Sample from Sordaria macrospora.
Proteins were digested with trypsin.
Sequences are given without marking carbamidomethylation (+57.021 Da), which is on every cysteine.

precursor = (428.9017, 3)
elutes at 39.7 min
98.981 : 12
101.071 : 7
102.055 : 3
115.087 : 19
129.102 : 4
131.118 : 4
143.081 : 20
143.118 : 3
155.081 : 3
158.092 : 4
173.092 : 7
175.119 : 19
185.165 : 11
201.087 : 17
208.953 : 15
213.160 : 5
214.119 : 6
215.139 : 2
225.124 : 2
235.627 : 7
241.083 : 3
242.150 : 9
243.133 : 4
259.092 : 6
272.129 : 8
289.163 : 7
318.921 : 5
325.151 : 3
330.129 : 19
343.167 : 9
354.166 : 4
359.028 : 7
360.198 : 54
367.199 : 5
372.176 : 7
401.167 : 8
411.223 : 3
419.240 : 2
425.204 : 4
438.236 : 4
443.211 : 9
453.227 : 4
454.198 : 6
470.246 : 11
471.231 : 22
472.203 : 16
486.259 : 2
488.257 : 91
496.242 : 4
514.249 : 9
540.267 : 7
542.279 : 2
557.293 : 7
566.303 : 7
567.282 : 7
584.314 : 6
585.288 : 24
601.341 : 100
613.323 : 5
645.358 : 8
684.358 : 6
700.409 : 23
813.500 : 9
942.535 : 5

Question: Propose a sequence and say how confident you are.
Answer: {"AAAEELVLQANR": 0.99}

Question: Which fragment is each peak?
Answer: 601.341 y5, 488.257 y4, 360.198 y3, 585.288 b6, 700.409 y6, 471.231 y4-NH3, 143.081 b2, 115.087 a2, 330.129 internal AEE, 175.119 y1, 201.087 internal AE, 472.203 b5, 470.246 y4-H2O, 185.165 internal LV-CO, 443.211 internal AEEL, 242.150 internal LQ, 813.500 y7, 401.167 internal AAEE, 101.071 imm(Q), 567.282 b6-H2O, 557.293 a6, 289.163 y2, 173.092 internal AE-CO, 372.176 internal EEL, 684.358 b7, 214.119 b3, 259.092 internal EE, 454.198 b5-H2O, 584.314 y5-NH3, 213.160 internal LV, 942.535 y8, 243.133 internal EL, 354.166 internal EEL-H2O, 158.092 y1-NH3, 325.151 b4-H2O, 241.083 internal EE-H2O, 102.055 imm(E), 215.139 internal EL-CO, 225.124 internal EL-H2O

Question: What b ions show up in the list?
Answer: b2, b3, b5, b6 and b7.

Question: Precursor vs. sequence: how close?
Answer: The calculated m/z is 428.9017, so the error is -0.1 ppm.

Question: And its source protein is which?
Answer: Sterol-4-alpha-carboxylate 3-dehydrogenase ERG26, decarboxylating (SMACR_04350, A0A8S9A1X7), residues 162 to 173.